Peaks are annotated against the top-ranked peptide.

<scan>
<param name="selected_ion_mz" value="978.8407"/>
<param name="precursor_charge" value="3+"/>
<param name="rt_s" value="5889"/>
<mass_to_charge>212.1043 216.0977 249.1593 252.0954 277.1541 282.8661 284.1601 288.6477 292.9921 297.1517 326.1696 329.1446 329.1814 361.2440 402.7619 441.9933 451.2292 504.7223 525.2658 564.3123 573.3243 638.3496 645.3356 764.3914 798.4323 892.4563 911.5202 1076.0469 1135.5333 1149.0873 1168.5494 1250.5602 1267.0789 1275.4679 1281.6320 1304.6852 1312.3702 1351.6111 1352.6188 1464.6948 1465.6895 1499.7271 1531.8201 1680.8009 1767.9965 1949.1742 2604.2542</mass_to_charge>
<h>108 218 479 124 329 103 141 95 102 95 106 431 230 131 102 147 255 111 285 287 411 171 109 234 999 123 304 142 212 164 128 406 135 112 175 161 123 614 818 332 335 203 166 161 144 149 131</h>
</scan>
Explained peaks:
int SPV 284.16
int PDL 326.17
b4 329.14
y3 361.24
b6 525.27
y5 573.32
b7 638.35
y7 798.43
y8 911.52
y22(2+) 1149.09
y12 1304.69
y14 1531.82
Sequence: PSGSPVIFAGGQAYAVQGQHAIPQPDLTK 0.90
Modifications: none
Formula: C132H204N36O40
Calculated monoisotopic mass: 2933.5036 Da
Share of listed intensity explained: 31%
Backbone bonds with an ion: 9 of 28
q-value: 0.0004
Species: Sparus aurata
Neutral mass: 2933.500 Da

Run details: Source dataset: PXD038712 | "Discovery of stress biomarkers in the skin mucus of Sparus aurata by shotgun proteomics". Sampled organism(s): Sparus aurata. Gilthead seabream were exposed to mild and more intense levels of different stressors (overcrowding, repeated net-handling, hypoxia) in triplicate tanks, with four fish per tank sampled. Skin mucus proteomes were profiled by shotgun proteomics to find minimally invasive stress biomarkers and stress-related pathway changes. Experimental condition: material: skin mucus; treatment: hypoxia. The digesting enzyme was trypsin. Instrument for these spectra: Q Exactive.